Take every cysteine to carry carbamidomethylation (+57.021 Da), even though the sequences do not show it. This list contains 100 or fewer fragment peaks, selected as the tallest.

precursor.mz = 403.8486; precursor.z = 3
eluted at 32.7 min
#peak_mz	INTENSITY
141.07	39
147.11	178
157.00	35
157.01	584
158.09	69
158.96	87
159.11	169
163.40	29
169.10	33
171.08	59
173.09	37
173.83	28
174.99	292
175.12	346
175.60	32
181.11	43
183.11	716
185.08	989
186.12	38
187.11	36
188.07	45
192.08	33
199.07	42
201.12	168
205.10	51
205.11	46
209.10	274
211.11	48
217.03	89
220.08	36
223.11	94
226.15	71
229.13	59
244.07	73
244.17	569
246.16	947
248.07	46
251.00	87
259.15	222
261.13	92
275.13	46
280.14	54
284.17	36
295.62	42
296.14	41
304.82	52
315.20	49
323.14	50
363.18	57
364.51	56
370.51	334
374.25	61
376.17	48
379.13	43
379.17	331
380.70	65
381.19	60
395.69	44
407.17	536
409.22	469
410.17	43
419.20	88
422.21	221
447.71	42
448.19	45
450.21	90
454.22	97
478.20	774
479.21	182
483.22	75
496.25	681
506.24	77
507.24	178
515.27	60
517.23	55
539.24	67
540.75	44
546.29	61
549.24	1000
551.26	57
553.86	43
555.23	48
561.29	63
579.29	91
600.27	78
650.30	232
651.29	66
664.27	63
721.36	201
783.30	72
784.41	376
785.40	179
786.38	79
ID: ESAHAAM[+15.9949]SYAR
Posterior probability: 0.95
Elemental formula: C49H76N16O18S
Calculated monoisotopic mass: 1208.5244 Da
Error: -0.4 ppm
Share of listed intensity explained: 37%
Cleavages seen: 5 of 10
Neutral mass: 1208.524 Da
Stretches of unproven order: S2-M7
Assigned peaks: 158.09 y1-NH3, 175.12 y1, 199.07 b2-H2O, 205.11 y3++, 229.13 y2-NH3, 246.16 y2, 275.13 b6-H2O++, 280.14 internal AHA, 296.14 internal SAH, 407.17 b4-H2O, 409.22 y3, 478.20 b5-H2O, 496.25 y4, 540.75 y10++, 549.24 b6-H2O, 579.29 y5-CH4SO, 721.36 y7-CH4SO, 783.30 b8-H2O

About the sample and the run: The sample: organism: Bdellovibrio bacteriovorus; material: cells; extract: whole cell extract; method: Q Exactive, HCD, 120 min gradient. Proteins were proteolysed with trypsin. Method used for fragmentation: HCD.